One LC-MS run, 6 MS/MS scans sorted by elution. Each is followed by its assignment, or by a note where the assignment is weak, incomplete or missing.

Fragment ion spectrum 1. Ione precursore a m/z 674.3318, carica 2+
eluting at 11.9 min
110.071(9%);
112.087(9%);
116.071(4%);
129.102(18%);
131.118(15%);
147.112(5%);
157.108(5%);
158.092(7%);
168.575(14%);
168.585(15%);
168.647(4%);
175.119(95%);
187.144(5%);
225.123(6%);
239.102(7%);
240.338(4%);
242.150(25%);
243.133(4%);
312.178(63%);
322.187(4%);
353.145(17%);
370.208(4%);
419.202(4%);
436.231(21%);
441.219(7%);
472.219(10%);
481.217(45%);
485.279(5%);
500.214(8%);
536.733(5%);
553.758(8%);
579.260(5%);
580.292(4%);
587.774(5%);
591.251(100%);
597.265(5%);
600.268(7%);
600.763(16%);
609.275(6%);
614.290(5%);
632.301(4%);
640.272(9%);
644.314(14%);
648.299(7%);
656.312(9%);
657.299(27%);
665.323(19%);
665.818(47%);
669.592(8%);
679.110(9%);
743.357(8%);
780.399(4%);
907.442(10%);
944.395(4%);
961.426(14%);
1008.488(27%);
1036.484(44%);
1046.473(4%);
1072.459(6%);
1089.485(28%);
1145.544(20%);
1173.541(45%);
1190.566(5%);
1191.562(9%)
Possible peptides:
1. LQQW[Dioxidation]YREHR, highly likely
Explained intensity: 56%
Species: Homo sapiens
Stretches of unproven order: L1-Q2, W4-R6
Explained peaks:
110.071(9%) = imm H;
112.087(9%) = imm R-NH3;
116.071(4%) = unassigned;
129.102(18%) = unassigned;
131.118(15%) = unassigned;
147.112(5%) = unassigned;
157.108(5%) = y(1)-H2O;
158.092(7%) = y(1)-NH3;
168.575(14%) = unassigned;
168.585(15%) = unassigned;
168.647(4%) = unassigned;
175.119(95%) = y(1);
187.144(5%) = unassigned;
225.123(6%) = b(2)-NH3;
239.102(7%) = unassigned;
240.338(4%) = unassigned;
242.150(25%) = b(2);
243.133(4%) = unassigned;
312.178(63%) = y(2);
322.187(4%) = unassigned;
353.145(17%) = unassigned;
370.208(4%) = b(3);
419.202(4%) = unassigned;
436.231(21%) = unassigned;
441.219(7%) = y(3);
472.219(10%) = unassigned;
481.217(45%) = y(6)-NH3++;
485.279(5%) = unassigned;
500.214(8%) = unassigned;
536.733(5%) = unassigned;
553.758(8%) = y(7)++;
579.260(5%) = unassigned;
580.292(4%) = y(4)-NH3;
587.774(5%) = unassigned;
591.251(100%) = unassigned;
597.265(5%) = unassigned;
600.268(7%) = unassigned;
600.763(16%) = unassigned;
609.275(6%) = y(8)-NH3++;
614.290(5%) = unassigned;
632.301(4%) = unassigned;
640.272(9%) = unassigned;
644.314(14%) = unassigned;
648.299(7%) = unassigned;
656.312(9%) = unassigned;
657.299(27%) = unassigned;
665.323(19%) = precursor-H2O++;
665.818(47%) = precursor-NH3++;
669.592(8%) = unassigned;
679.110(9%) = unassigned;
743.357(8%) = y(5)-NH3;
780.399(4%) = unassigned;
907.442(10%) = b(6);
944.395(4%) = unassigned;
961.426(14%) = y(6)-NH3;
1008.488(27%) = a(7);
1036.484(44%) = b(7);
1046.473(4%) = unassigned;
1072.459(6%) = unassigned;
1089.485(28%) = y(7)-NH3;
1145.544(20%) = a(8);
1173.541(45%) = b(8);
1190.566(5%) = unassigned;
1191.562(9%) = unassigned

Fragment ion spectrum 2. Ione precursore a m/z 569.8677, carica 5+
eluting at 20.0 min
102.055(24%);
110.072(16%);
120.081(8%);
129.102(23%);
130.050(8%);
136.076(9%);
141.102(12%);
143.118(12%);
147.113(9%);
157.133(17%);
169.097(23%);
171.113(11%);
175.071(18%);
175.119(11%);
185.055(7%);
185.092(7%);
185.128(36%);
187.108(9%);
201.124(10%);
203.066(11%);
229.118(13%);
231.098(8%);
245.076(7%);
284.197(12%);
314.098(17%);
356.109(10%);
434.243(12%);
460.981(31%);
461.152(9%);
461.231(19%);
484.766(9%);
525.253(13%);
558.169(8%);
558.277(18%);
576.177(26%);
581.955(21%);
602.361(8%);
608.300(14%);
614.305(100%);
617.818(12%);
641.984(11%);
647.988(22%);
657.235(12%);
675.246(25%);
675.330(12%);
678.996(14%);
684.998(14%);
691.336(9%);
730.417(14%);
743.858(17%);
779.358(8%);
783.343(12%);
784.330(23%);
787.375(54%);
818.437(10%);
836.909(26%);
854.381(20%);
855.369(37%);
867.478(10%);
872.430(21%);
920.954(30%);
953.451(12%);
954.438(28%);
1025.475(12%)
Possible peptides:
1. DSEEDVVETPAVSHDEHTHQEIKGR picked at isotope +1, almost certain
Explained intensity: 63%
Species: Homo sapiens
Stretches of unproven order: D1-S2, V7-E8, E16-H17, E21-G24
Explained peaks:
102.055(24%) = imm E;
110.072(16%) = imm H;
120.081(8%) = unassigned;
129.102(23%) = unassigned;
130.050(8%) = unassigned;
136.076(9%) = unassigned;
141.102(12%) = internal PA-CO;
143.118(12%) = internal AV-CO;
147.113(9%) = unassigned;
157.133(17%) = unassigned;
169.097(23%) = internal PA;
171.113(11%) = internal AV;
175.071(18%) = a(2);
175.119(11%) = y(1);
185.055(7%) = b(2)-H2O;
185.092(7%) = unassigned;
185.128(36%) = unassigned;
187.108(9%) = internal VS;
201.124(10%) = internal VE-CO;
203.066(11%) = b(2);
229.118(13%) = internal VE;
231.098(8%) = internal ET;
245.076(7%) = internal ED;
284.197(12%) = unassigned;
314.098(17%) = b(3)-H2O;
356.109(10%) = unassigned;
434.243(12%) = y(7)++;
460.981(31%) = unassigned;
461.152(9%) = b(4);
461.231(19%) = unassigned;
484.766(9%) = y(8)++;
525.253(13%) = y(13)+++;
558.169(8%) = b(5)-H2O;
558.277(18%) = y(14)+++;
576.177(26%) = b(5);
581.955(21%) = y(15)+++;
602.361(8%) = y(5);
608.300(14%) = unassigned;
614.305(100%) = y(16)+++;
617.818(12%) = y(10)++;
641.984(11%) = unassigned;
647.988(22%) = y(17)+++;
657.235(12%) = b(6)-H2O;
675.246(25%) = b(6);
675.330(12%) = y(11)++;
678.996(14%) = unassigned;
684.998(14%) = unassigned;
691.336(9%) = unassigned;
730.417(14%) = y(6);
743.858(17%) = y(12)++;
779.358(8%) = unassigned;
783.343(12%) = unassigned;
784.330(23%) = unassigned;
787.375(54%) = y(13)++;
818.437(10%) = unassigned;
836.909(26%) = y(14)++;
854.381(20%) = unassigned;
855.369(37%) = unassigned;
867.478(10%) = y(7);
872.430(21%) = y(15)++;
920.954(30%) = y(16)++;
953.451(12%) = unassigned;
954.438(28%) = unassigned;
1025.475(12%) = unassigned

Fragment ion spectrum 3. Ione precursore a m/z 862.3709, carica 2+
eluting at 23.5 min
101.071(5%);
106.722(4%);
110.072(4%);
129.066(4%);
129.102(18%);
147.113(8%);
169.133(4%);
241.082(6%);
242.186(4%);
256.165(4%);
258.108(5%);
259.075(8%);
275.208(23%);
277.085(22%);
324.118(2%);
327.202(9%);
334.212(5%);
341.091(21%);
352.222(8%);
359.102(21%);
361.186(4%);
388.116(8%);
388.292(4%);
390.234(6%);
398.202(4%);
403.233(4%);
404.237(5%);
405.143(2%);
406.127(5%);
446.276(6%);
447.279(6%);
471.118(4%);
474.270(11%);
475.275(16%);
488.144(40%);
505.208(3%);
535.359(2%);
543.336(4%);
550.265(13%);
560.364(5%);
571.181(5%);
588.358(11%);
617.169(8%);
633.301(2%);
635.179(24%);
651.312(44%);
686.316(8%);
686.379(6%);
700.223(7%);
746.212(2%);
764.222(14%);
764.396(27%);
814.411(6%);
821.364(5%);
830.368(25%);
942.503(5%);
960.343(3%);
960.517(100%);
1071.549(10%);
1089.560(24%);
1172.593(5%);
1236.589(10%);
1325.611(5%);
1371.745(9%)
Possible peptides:
1. C[Pyro-carbamidomethyl]SQEM[Oxidation]EPVITC[Carbamidomethyl]DKK, more likely than not
Explained peaks:
101.071(5%) = imm Q;
106.722(4%) = unassigned;
110.072(4%) = unassigned;
129.066(4%) = unassigned;
129.102(18%) = y(1)-H2O;
147.113(8%) = y(1);
169.133(4%) = unassigned;
241.082(6%) = unassigned;
242.186(4%) = unassigned;
256.165(4%) = unassigned;
258.108(5%) = internal QE;
259.075(8%) = internal EM[Oxidation]-H2O;
275.208(23%) = y(2);
277.085(22%) = internal EM[Oxidation];
324.118(2%) = unassigned;
327.202(9%) = unassigned;
334.212(5%) = unassigned;
341.091(21%) = b(3)-H2O;
352.222(8%) = unassigned;
359.102(21%) = b(3);
361.186(4%) = unassigned;
388.116(8%) = internal EM[Oxidation]E-H2O;
388.292(4%) = unassigned;
390.234(6%) = y(3);
398.202(4%) = unassigned;
403.233(4%) = unassigned;
404.237(5%) = unassigned;
405.143(2%) = internal QEM[Oxidation];
406.127(5%) = internal EM[Oxidation]E;
446.276(6%) = unassigned;
447.279(6%) = unassigned;
471.118(4%) = b(4)-NH3;
474.270(11%) = unassigned;
475.275(16%) = unassigned;
488.144(40%) = b(4);
505.208(3%) = internal TC[Carbamidomethyl]DK;
535.359(2%) = unassigned;
543.336(4%) = unassigned;
550.265(13%) = y(4);
560.364(5%) = unassigned;
571.181(5%) = b(5)-CH4SO;
588.358(11%) = unassigned;
617.169(8%) = b(5)-H2O;
633.301(2%) = y(5)-H2O;
635.179(24%) = b(5);
651.312(44%) = y(5);
686.316(8%) = internal PVITC[Carbamidomethyl]D;
686.379(6%) = unassigned;
700.223(7%) = b(6)-CH4SO;
746.212(2%) = b(6)-H2O;
764.222(14%) = b(6);
764.396(27%) = y(6);
814.411(6%) = unassigned;
821.364(5%) = unassigned;
830.368(25%) = precursor-CH4SO++;
942.503(5%) = y(8)-H2O;
960.343(3%) = b(8);
960.517(100%) = y(8);
1071.549(10%) = y(9)-H2O;
1089.560(24%) = y(9);
1172.593(5%) = y(10)-CH4SO;
1236.589(10%) = y(10);
1325.611(5%) = unassigned;
1371.745(9%) = unassigned

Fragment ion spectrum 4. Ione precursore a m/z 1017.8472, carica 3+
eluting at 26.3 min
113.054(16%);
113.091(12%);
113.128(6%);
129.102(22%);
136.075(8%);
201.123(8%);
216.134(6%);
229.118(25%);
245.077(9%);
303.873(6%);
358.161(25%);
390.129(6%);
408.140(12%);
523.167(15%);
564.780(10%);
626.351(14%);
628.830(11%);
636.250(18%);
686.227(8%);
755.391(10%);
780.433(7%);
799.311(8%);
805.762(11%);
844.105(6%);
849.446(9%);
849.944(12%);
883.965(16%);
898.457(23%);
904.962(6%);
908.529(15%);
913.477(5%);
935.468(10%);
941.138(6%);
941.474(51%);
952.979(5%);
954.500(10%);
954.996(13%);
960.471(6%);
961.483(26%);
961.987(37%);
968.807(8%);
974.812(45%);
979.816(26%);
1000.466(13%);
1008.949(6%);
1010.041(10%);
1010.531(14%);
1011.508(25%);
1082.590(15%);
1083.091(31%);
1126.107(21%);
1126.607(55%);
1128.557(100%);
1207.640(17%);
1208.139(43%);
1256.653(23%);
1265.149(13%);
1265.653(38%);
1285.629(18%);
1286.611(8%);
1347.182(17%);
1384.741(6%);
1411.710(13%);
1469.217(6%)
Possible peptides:
1. IDEYDYSKPIQGQQKKPFEEHWRK picked at isotope +2, almost certain
Explained intensity: 67%
Species: Homo sapiens
Stretches of unproven order: I1-D2, K8-I10, G12-Q14, P17-E19, H21-K24
Explained peaks:
113.054(16%) = unassigned;
113.091(12%) = unassigned;
113.128(6%) = unassigned;
129.102(22%) = y(1)-H2O;
136.075(8%) = imm Y;
201.123(8%) = a(2);
216.134(6%) = unassigned;
229.118(25%) = b(2);
245.077(9%) = unassigned;
303.873(6%) = unassigned;
358.161(25%) = b(3);
390.129(6%) = internal DEY-H2O;
408.140(12%) = internal DEY;
523.167(15%) = internal DEYD;
564.780(10%) = y(8)++;
626.351(14%) = y(4);
628.830(11%) = y(9)++;
636.250(18%) = b(5);
686.227(8%) = unassigned;
755.391(10%) = y(5);
780.433(7%) = unassigned;
799.311(8%) = b(6);
805.762(11%) = unassigned;
844.105(6%) = unassigned;
849.446(9%) = y(13)++;
849.944(12%) = y(13)++ isotope;
883.965(16%) = unassigned;
898.457(23%) = unassigned;
904.962(6%) = y(14)-NH3++;
908.529(15%) = unassigned;
913.477(5%) = y(14)++;
935.468(10%) = unassigned;
941.138(6%) = y(22)+++;
941.474(51%) = y(22)+++ isotope;
952.979(5%) = b(16)-NH3++;
954.500(10%) = unassigned;
954.996(13%) = unassigned;
960.471(6%) = unassigned;
961.483(26%) = b(16)++;
961.987(37%) = b(16)++ isotope;
968.807(8%) = unassigned;
974.812(45%) = unassigned;
979.816(26%) = unassigned;
1000.466(13%) = unassigned;
1008.949(6%) = unassigned;
1010.041(10%) = unassigned;
1010.531(14%) = unassigned;
1011.508(25%) = precursor-NH3+++;
1082.590(15%) = y(17)++;
1083.091(31%) = y(17)++ isotope;
1126.107(21%) = y(18)++;
1126.607(55%) = y(18)++ isotope;
1128.557(100%) = y(8);
1207.640(17%) = y(19)++;
1208.139(43%) = y(19)++ isotope;
1256.653(23%) = y(9);
1265.149(13%) = y(20)++;
1265.653(38%) = y(20)++ isotope;
1285.629(18%) = unassigned;
1286.611(8%) = unassigned;
1347.182(17%) = unassigned;
1384.741(6%) = y(10);
1411.710(13%) = unassigned;
1469.217(6%) = unassigned

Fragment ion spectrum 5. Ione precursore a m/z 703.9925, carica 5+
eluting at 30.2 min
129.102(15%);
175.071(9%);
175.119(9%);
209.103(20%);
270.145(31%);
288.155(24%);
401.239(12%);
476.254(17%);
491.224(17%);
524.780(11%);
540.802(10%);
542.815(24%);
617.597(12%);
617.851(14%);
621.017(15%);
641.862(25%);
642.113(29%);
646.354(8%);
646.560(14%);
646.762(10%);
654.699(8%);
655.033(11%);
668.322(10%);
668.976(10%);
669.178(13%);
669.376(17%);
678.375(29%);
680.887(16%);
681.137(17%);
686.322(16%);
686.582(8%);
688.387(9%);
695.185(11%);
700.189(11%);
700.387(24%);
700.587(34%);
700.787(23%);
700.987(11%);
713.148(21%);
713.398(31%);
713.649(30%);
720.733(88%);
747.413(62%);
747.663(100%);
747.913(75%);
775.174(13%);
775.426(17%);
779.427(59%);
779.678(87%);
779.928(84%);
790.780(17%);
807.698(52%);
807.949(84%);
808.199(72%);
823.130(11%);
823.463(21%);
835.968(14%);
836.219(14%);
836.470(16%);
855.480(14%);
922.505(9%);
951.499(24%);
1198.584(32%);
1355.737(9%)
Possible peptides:
1. SSILQHERPPPLPTTPTPVPREPGRKPLSSSR picked at isotope +1, highly likely
Explained intensity: 33%
Stretches of unproven order: Q5-R8, P11-L12, P16-E22, P23-K26, P27-S31
Explained peaks:
129.102(15%) = unassigned;
175.071(9%) = b(2);
175.119(9%) = y(1);
209.103(20%) = unassigned;
270.145(31%) = b(3)-H2O;
288.155(24%) = b(3);
401.239(12%) = b(4);
476.254(17%) = b(8)++;
491.224(17%) = unassigned;
524.780(11%) = b(9)++;
540.802(10%) = unassigned;
542.815(24%) = y(10)++;
617.597(12%) = unassigned;
617.851(14%) = unassigned;
621.017(15%) = y(17)+++;
641.862(25%) = unassigned;
642.113(29%) = unassigned;
646.354(8%) = y(6);
646.560(14%) = unassigned;
646.762(10%) = unassigned;
654.699(8%) = y(18)+++;
655.033(11%) = y(18)+++ isotope;
668.322(10%) = unassigned;
668.976(10%) = y(30)^5;
669.178(13%) = y(30)^5 isotope;
669.376(17%) = b(12)-H2O++;
678.375(29%) = b(12)++;
680.887(16%) = unassigned;
681.137(17%) = unassigned;
686.322(16%) = unassigned;
686.582(8%) = unassigned;
688.387(9%) = y(19)+++;
695.185(11%) = unassigned;
700.189(11%) = precursor-H2O^5;
700.387(24%) = precursor-NH3^5;
700.587(34%) = precursor-NH3^5 isotope;
700.787(23%) = precursor-NH3^5 2nd isotope;
700.987(11%) = precursor-NH3^5 3rd isotope;
713.148(21%) = unassigned;
713.398(31%) = unassigned;
713.649(30%) = unassigned;
720.733(88%) = y(20)+++;
747.413(62%) = unassigned;
747.663(100%) = unassigned;
747.913(75%) = unassigned;
775.174(13%) = unassigned;
775.426(17%) = unassigned;
779.427(59%) = unassigned;
779.678(87%) = unassigned;
779.928(84%) = unassigned;
790.780(17%) = y(22)+++;
807.698(52%) = unassigned;
807.949(84%) = unassigned;
808.199(72%) = unassigned;
823.130(11%) = y(23)+++;
823.463(21%) = y(15)-NH3++;
835.968(14%) = unassigned;
836.219(14%) = unassigned;
836.470(16%) = unassigned;
855.480(14%) = y(24)+++;
922.505(9%) = y(17)-NH3++;
951.499(24%) = b(8);
1198.584(32%) = unassigned;
1355.737(9%) = b(12)

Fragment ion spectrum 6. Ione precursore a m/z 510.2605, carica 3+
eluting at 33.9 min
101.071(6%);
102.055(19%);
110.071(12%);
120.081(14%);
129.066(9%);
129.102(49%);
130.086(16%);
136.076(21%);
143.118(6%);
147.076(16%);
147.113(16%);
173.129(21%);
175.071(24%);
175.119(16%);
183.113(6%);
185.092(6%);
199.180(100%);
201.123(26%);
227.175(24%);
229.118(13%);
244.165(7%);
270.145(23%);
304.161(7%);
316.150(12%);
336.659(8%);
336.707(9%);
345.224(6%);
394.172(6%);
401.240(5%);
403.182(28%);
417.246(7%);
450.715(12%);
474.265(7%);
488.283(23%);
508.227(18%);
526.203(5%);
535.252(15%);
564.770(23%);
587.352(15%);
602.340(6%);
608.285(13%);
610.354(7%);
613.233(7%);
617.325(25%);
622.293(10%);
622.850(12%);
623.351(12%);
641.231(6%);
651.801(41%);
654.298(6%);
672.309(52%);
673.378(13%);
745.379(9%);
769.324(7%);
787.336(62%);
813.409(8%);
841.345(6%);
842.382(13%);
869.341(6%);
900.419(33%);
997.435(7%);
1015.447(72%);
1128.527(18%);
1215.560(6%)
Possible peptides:
1. LLSSLDIDHN[Ammonia-loss]QYK, about even
2. LLSSLDIDHNQ[Ammonia-loss]YK, less likely
Explained peaks, taking the likeliest candidate:
101.071(6%) = imm Q;
102.055(19%) = unassigned;
110.071(12%) = imm H;
120.081(14%) = unassigned;
129.066(9%) = unassigned;
129.102(49%) = y(1)-H2O;
130.086(16%) = y(1)-NH3;
136.076(21%) = imm Y;
143.118(6%) = unassigned;
147.076(16%) = y(2)-NH3++;
147.113(16%) = y(1);
173.129(21%) = internal LS-CO;
175.071(24%) = internal SS;
175.119(16%) = unassigned;
183.113(6%) = internal LS-H2O;
185.092(6%) = unassigned;
199.180(100%) = a(2);
201.123(26%) = internal LS;
227.175(24%) = b(2);
229.118(13%) = internal LD;
244.165(7%) = unassigned;
270.145(23%) = unassigned;
304.161(7%) = unassigned;
316.150(12%) = internal SLD;
336.659(8%) = y(5)++;
336.707(9%) = unassigned;
345.224(6%) = unassigned;
394.172(6%) = y(6)++;
401.240(5%) = b(4);
403.182(28%) = internal SSLD;
417.246(7%) = unassigned;
450.715(12%) = y(7)++;
474.265(7%) = unassigned;
488.283(23%) = unassigned;
508.227(18%) = y(8)++;
526.203(5%) = internal HN[Ammonia-loss]QY;
535.252(15%) = y(4);
564.770(23%) = y(9)++;
587.352(15%) = unassigned;
602.340(6%) = unassigned;
608.285(13%) = y(10)++;
610.354(7%) = unassigned;
613.233(7%) = unassigned;
617.325(25%) = unassigned;
622.293(10%) = unassigned;
622.850(12%) = unassigned;
623.351(12%) = unassigned;
641.231(6%) = unassigned;
651.801(41%) = y(11)++;
654.298(6%) = unassigned;
672.309(52%) = y(5);
673.378(13%) = unassigned;
745.379(9%) = unassigned;
769.324(7%) = y(6)-H2O;
787.336(62%) = y(6);
813.409(8%) = unassigned;
841.345(6%) = unassigned;
842.382(13%) = unassigned;
869.341(6%) = unassigned;
900.419(33%) = y(7);
997.435(7%) = y(8)-H2O;
1015.447(72%) = y(8);
1128.527(18%) = y(9);
1215.560(6%) = y(10)

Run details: Organism of origin: Homo sapiens. The enzyme used for digestion was trypsin. Spectra were acquired by HCD fragmentation; the instrument was Q Exactive.